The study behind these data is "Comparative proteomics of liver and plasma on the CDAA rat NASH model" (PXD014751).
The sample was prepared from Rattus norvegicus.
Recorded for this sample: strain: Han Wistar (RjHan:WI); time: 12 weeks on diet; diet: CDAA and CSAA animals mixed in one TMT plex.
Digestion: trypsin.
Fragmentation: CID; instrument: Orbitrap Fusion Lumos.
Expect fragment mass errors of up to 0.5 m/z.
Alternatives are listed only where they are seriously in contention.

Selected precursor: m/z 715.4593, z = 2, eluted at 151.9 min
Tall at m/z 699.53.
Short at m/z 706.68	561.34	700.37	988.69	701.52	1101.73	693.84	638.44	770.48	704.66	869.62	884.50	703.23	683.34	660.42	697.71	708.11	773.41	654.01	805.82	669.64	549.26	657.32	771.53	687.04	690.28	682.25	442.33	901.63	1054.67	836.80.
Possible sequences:
- (tmt)-VLSQLVGQK(tmt) (fairly confident, 90%)
Mods: a TMT 6/10/11-plex tag on the N-terminus and a TMT 6/10/11-plex tag on K9
Molecular formula: C59[13C]8H118N14[15N]2O17
Error: -2.1 ppm
Bonds covered: 3 of 8
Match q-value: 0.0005
Protein: Arsenite methyltransferase (As3mt, Q8VHT6)
Protein positions: 87-95
Species: Rattus norvegicus
Order not fixed by the main ion series: S3-V6, G7-K9
Explained peaks: 561.34 is y3 | 706.68 is precursor-H2O++ | 988.69 is y7 | 1101.73 is y8